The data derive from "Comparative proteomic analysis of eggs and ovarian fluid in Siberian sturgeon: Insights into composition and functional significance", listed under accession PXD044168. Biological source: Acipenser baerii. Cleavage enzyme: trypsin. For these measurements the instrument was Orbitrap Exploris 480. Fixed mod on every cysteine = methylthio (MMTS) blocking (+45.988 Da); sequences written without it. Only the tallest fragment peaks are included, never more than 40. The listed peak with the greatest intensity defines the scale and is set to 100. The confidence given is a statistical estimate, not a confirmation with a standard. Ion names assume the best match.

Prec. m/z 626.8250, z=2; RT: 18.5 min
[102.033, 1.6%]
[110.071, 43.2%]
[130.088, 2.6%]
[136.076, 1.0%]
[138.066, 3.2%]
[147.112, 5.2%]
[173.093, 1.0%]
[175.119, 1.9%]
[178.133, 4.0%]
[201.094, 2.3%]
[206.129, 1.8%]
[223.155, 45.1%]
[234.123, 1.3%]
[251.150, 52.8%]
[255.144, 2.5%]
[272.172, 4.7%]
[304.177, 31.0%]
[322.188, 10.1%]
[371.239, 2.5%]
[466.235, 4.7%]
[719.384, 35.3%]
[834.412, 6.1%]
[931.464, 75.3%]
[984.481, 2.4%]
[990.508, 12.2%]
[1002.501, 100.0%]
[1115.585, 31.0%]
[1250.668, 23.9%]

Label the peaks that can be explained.
y(1) +R 175.119
y(2) +P 272.172
y(3) +V 371.239
y(6) +GQY 719.384
y(7) +D 834.412
y(8) +P 931.464
y(8)^2 466.235
y(9) +A 1002.501
y(10) +L 1115.585
b(2) +HL 251.150
b(3) +A 322.188
y(2)-17 255.144
y(9)-18 984.481
b(3)-18 304.177
a(2) 223.155
H immonium 110.071
Y immonium 136.076

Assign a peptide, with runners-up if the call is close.
HLAPDGQYVPR, probability 99%

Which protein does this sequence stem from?
Anterior gradient protein 2-like (EOD39_3136, A0A444UPY5, Acipenser ruthenus), residues 128 to 138 (not unique: other genes encoding it, 2).